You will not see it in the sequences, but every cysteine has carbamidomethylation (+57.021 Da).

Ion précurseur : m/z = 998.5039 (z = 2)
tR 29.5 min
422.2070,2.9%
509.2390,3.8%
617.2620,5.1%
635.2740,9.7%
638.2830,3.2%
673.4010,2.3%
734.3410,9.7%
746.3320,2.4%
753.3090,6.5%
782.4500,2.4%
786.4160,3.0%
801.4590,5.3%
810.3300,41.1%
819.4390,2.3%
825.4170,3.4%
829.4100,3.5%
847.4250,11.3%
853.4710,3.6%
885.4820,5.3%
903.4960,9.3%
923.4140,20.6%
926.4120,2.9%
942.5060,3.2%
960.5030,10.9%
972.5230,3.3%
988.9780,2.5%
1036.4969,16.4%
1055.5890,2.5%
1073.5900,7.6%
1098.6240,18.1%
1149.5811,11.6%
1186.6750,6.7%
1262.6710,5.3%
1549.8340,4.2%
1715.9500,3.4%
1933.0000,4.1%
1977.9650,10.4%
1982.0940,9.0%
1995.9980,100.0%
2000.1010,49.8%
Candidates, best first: {"TASDLM(ox)VLLLLGDESM(ox)QK": "secure"}
Modifications: oxidation on M6 and oxidation on M16; Elemental formula: C84H146N20O31S2; Calculated monoisotopic mass: 1994.9904 Da; Error: +1.4 ppm; Intensity explained: 66%; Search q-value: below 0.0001; Observed mass: 1994.993 Da
Identified fragments:
y3: 422.2070
y4: 509.2390
b6-H2O: 617.2620
b6: 635.2740
y5: 638.2830
b7: 734.3410
y7-CH4SO: 746.3320
y6: 753.3090
y7: 810.3300
b8-H2O: 829.4100
b8: 847.4250
y8: 923.4140
b9-H2O: 942.5060
b9: 960.5030
y9: 1036.4969
b10-H2O: 1055.5890
b10: 1073.5900
y10: 1149.5811
b11: 1186.6750
y11: 1262.6710
precursor: 1995.9980

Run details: Species: Mus musculus. Protein cleavage by trypsin. Instrument of acquisition: timsTOF Pro.